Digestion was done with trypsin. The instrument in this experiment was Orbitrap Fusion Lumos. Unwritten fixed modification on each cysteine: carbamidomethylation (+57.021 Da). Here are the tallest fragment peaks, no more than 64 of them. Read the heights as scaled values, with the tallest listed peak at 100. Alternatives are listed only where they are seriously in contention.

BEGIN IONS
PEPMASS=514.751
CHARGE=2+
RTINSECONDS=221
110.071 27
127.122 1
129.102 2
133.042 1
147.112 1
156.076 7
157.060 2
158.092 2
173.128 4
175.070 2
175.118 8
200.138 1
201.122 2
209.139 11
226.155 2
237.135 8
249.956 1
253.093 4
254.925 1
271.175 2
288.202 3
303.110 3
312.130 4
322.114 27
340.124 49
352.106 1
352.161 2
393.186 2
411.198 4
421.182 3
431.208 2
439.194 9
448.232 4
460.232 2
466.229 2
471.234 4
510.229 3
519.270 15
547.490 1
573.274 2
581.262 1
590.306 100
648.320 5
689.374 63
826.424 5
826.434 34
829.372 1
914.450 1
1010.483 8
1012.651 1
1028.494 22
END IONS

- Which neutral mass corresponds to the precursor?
  1027.487 Da, from (m/z − 1.00728) × 2.

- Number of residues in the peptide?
  9 residues.

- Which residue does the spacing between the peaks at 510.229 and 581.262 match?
  Observed difference: 71.033. Matching residue: alanine (A). Residue mass: 71.037.

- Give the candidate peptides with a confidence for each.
  SDHVAACLR
Estimated confidence: 0.99

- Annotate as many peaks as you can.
  110.071 [imm. H] | 133.042 [imm. C(cam)] | 158.092 [y(1)-NH3+] | 175.070 [a(2)+] | 175.118 [y(1)+] | 209.139 [internal HV-CO] | 237.135 [internal HV] | 253.093 [internal DH] | 271.175 [y(2)-NH3+] | 288.202 [y(2)+] | 303.110 [internal AAC] | 312.130 [a(3)+] | 322.114 [b(3)-H2O+] | 340.124 [b(3)+] | 352.161 [internal DHV] | 411.198 [a(4)+] | 421.182 [b(4)-H2O+] | 431.208 [y(3)-NH3+] | 439.194 [b(4)+] | 448.232 [y(3)+] | 471.234 [y(8)++] | 510.229 [b(5)+] | 519.270 [y(4)+] | 573.274 [y(5)-NH3+] | 581.262 [b(6)+] | 590.306 [y(5)+] | 689.374 [y(6)+] | 826.434 [y(7)+] | 1028.494 [prec+]

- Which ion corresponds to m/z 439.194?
  m/z 439.194 is labelled b(4)+, which refers to the first 4 residues (SDHV), charge 1+.

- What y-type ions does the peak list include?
  y1, y2, y3, y4, y5, y6, y7 and y8.